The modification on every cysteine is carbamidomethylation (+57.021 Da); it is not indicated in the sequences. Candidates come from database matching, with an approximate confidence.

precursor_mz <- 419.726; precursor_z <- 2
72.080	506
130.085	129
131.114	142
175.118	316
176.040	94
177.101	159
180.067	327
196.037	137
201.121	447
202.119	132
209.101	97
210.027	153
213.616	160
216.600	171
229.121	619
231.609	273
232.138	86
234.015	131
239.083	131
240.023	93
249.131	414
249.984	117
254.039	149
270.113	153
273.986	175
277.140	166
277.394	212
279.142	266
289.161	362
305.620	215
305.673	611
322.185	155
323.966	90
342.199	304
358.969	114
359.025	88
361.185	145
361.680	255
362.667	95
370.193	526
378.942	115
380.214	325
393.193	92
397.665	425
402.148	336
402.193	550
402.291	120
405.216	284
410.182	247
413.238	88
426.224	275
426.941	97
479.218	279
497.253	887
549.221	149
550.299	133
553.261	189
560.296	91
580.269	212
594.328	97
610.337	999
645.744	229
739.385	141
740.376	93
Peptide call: VELAHGGR (90%)
Modified residues: none
Molecular formula: C35H59N13O11
Matched intensity: 49%
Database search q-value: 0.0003
Neutral mass: 837.437 Da
Fragment ions: 175.118 -> y1 | 232.138 -> y2 | 289.161 -> y3 | 426.224 -> y4 | 213.616 -> y4++ | 497.253 -> y5 | 249.131 -> y5++ | 610.337 -> y6 | 305.673 -> y6++ | 739.385 -> y7 | 370.193 -> y7++ | 229.121 -> b2 | 342.199 -> b3 | 413.238 -> b4 | 550.299 -> b5 | 361.185 -> y7-H2O++ | 361.680 -> y7-NH3++ | 201.121 -> a2 | 209.101 -> AH internal | 322.185 -> LAH internal | 72.080 -> imm V

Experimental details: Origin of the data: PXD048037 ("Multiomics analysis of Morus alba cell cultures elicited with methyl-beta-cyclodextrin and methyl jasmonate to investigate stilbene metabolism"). The biological source of the sample is Morus alba. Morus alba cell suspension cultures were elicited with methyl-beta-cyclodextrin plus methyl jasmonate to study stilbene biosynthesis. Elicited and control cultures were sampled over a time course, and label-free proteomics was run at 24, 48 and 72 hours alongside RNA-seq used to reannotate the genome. Digested with trypsin. Instrument and fragmentation method: 6550 iFunnel Q-TOF LC/MS, CID.